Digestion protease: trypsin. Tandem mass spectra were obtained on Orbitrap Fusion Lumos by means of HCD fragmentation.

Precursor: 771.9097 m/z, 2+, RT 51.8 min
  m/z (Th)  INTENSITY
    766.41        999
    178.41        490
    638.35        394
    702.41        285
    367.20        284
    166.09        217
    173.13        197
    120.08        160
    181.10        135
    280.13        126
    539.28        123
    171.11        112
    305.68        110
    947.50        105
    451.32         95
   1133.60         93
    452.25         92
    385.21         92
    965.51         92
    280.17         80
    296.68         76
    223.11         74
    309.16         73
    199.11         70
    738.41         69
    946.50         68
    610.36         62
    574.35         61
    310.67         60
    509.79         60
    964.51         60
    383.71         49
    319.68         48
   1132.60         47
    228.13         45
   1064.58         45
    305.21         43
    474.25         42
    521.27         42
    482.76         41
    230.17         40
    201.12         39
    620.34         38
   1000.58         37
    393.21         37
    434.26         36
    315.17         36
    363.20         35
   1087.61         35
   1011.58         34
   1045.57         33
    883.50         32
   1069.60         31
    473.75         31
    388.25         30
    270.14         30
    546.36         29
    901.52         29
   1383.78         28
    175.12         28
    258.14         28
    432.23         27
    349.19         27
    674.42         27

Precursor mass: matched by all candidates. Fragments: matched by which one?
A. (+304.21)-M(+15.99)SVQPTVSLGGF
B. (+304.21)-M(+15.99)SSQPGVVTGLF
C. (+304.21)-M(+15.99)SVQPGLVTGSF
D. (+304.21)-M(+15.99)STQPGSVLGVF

(A)
The counts of b and y ions that match are 9 for A, 3 for B, 5 for C and 3 for D.

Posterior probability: 0.99
What each peak is: immonium F = 120.08, y1 = 166.09, int LG = 171.11, int TV-CO = 173.13, int PT-H2O = 181.10, int PT = 199.11, int TV = 201.12, y2 = 223.11, int VQ = 228.13, int SLG = 258.14, y3 = 280.13, tag ion = 305.21, int SVQ = 315.17, int PTVS = 385.21, y4 = 393.21, b1 = 452.25, b2-H2O = 521.27, b2 = 539.28, b3-CH4SO = 574.35, a3 = 610.36, b3-H2O = 620.34, b3 = 638.35, b4-CH4SO = 702.41, a4 = 738.41, b4 = 766.41, b6-H2O = 946.50, b6 = 964.51, b7-H2O = 1045.57, b8-H2O = 1132.60